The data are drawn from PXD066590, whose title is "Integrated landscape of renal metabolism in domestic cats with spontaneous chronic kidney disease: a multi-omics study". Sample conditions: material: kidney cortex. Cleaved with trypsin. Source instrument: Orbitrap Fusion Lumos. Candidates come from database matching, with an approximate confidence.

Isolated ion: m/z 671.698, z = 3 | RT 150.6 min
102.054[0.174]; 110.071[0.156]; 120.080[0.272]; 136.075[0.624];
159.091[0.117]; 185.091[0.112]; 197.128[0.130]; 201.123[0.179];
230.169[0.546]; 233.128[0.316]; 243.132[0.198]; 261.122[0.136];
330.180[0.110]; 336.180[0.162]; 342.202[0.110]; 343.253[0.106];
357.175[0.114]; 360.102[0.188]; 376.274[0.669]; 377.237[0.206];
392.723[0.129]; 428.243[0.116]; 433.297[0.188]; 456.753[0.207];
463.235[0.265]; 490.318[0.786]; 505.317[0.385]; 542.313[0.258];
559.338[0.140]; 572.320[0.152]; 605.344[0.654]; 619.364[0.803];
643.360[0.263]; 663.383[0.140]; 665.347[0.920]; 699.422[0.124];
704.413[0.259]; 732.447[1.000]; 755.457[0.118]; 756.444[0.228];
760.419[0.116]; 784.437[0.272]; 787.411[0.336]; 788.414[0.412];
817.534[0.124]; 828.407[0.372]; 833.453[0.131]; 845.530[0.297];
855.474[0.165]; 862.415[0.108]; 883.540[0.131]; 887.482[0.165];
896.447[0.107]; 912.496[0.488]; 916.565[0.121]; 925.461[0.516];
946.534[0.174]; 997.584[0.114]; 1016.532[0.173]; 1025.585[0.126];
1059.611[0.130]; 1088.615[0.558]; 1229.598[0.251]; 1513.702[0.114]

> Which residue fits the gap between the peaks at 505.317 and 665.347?
The two peaks differ by 160.030; this matches cysteine (C) with carbamidomethylation, residue mass 160.031.

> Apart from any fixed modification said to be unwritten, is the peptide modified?
Yes, the following: a TMT 6/10/11-plex tag on the N-terminus, carbamidomethylation on C11 and a TMT 6/10/11-plex tag on K13.

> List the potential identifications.
(+229.16)-FLEILAGDPYC(+57.02)EK(+229.16)
Certainty: almost certain

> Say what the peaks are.
y1	376.274
y2	505.317
y3	665.347
y4	828.407
y5	925.461
y5(2+)	463.235
b1	377.237
b2	490.318
b3	619.364
b4	732.447
b5	845.530
b6	916.565
b8	1088.615
a5	817.534
int. PY-28	233.128
int. LE	243.132
int. PY	261.122
int. LAGD	357.175
immonium E	102.054
immonium F	120.080
immonium Y	136.075
intact tag	230.169

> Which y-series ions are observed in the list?
y1, y2, y3, y4 and y5.

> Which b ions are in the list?
b1, b2, b3, b4, b5, b6 and b8.

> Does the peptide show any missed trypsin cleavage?
Count: 0.

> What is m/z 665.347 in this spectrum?
m/z 665.347, ion y3, the last 3 residues (CEK), charge 1+.